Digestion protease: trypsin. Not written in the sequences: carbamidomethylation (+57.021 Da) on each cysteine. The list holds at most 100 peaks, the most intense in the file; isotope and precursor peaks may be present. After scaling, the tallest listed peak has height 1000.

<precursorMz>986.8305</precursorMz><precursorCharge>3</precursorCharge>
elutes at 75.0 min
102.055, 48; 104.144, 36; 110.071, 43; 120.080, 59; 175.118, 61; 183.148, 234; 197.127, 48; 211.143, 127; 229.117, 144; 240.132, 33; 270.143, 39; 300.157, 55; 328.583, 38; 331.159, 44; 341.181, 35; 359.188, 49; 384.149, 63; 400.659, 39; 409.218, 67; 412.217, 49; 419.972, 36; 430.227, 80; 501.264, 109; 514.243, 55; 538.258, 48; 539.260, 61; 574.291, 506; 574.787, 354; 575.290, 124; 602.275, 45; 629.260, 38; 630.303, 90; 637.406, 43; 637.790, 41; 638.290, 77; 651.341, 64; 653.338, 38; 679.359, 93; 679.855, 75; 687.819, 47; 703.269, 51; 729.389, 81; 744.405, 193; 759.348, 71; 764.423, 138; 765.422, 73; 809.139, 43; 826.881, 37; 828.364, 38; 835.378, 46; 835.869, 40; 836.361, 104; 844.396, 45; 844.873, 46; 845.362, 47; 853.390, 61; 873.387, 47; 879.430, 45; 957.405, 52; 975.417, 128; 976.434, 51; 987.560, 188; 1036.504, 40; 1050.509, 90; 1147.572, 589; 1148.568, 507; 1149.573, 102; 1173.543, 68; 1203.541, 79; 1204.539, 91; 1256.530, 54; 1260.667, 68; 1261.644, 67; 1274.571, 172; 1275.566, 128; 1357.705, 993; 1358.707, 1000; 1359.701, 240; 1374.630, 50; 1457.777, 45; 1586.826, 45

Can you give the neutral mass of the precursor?
Evaluating 3 × (m/z − 1.00728) gives 2957.470 Da.

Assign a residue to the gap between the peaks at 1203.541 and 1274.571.
The step is 71.030; alanine (A) has residue mass 71.037 and matches it.

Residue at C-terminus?
R, that is, arginine.

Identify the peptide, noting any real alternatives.
VSTAAAEETDIDAVEVPLPGNDILEFSR - 90%

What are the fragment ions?
102.055 is E immonium, 120.080 is F immonium, 175.118 is y(1), 183.148 is internal-PL-CO, 197.127 is internal-VP, 211.143 is internal-PL, 229.117 is internal-DI, 270.143 is b(3)-H2O, 300.157 is internal-IDA, 331.159 is internal-STAA, 341.181 is b(4)-H2O, 359.188 is b(4), 384.149 is internal-PGND, 409.218 is y(3), 412.217 is b(5)-H2O, 430.227 is b(5), 501.264 is b(6), 538.258 is y(4), 574.291 is y(10)^2, 574.787 is y(10)^2 M+1, 575.290 is y(10)^2 M+2, 630.303 is b(7), 651.341 is y(5), 679.359 is y(12)^2, 679.855 is y(12)^2 M+1, 759.348 is b(8), 764.423 is y(6), 765.422 is y(6) M+1, 957.405 is b(10)-H2O, 975.417 is b(10), 976.434 is b(10) M+1, 1050.509 is y(9), 1147.572 is y(10), 1148.568 is y(10) M+1, 1149.573 is y(10) M+2, 1203.541 is b(12), 1204.539 is b(12) M+1, 1256.530 is b(13)-H2O, 1260.667 is y(11), 1274.571 is b(13), 1275.566 is b(13) M+1, 1357.705 is y(12), 1358.707 is y(12) M+1, 1359.701 is y(12) M+2

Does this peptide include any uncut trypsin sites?
No missed sites.